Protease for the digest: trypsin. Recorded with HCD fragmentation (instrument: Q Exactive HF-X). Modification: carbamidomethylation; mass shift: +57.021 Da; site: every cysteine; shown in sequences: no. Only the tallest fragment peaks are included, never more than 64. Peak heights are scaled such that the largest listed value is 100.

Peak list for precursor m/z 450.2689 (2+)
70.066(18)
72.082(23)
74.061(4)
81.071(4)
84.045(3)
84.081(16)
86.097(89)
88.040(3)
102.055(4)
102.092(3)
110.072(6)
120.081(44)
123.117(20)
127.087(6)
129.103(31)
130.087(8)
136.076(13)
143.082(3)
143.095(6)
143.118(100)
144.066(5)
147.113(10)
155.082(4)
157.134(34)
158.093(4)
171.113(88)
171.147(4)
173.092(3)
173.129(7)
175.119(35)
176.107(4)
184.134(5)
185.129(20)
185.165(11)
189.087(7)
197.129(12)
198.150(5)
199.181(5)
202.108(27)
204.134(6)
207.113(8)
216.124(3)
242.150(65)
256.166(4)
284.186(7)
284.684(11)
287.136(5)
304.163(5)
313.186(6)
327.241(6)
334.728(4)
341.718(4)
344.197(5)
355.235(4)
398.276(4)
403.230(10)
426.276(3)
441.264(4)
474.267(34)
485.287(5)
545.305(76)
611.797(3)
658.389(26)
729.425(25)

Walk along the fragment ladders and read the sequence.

Precursor record: m/z 450.2689 | charge 2+ | neutral mass 898.523 Da.

y series, C-terminal residue first, counted from water plus a proton (19.018):
y1 175.119: +156.101 = R
y2 304.163: +129.044 = E
y3 403.230: +99.067 = V
y4 474.267: +71.037 = A
y5 545.305: +71.038 = A
y6 658.389: +113.084 = L/I
y7 729.425: +71.036 = A
Step from the final y ion to the whole peptide (MH+): 170.11 = tentatively A + V, or G + L/I, order unknown

Series: b; read from: N-terminus; start: a proton (1.007):
b2 171.113: +170.106 = tentatively A + V, or G + L/I, order unknown
b3 242.150: +71.037 = A
b4 355.235: +113.085 = L/I
b5 426.276: +71.041 = A

Together the steps give {170.106}ALAAVER, with each open stretch written as its mass. Any L could be I.

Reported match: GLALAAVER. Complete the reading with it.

GL weighs 170.106, for the gap of 170.106.
The peptide's calculated mass is 898.524 Da.

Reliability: high, 99%
Fragment matches: 72.082 (immonium V) | 84.045 (immonium E-H2O) | 86.097 (immonium L/I) | 102.055 (immonium E) | 143.082 (internal AA) | 143.118 (a2) | 157.134 (internal LA-CO) | 158.093 (y1-NH3) | 171.113 (b2) | 175.119 (y1) | 185.129 (internal LA) | 242.150 (b3) | 256.166 (internal ALA) | 287.136 (y2-NH3) | 304.163 (y2) | 327.241 (a4) | 355.235 (b4) | 398.276 (a5) | 403.230 (y3) | 426.276 (b5) | 441.264 (parent-H2O^2) | 474.267 (y4) | 545.305 (y5) | 658.389 (y6) | 729.425 (y7)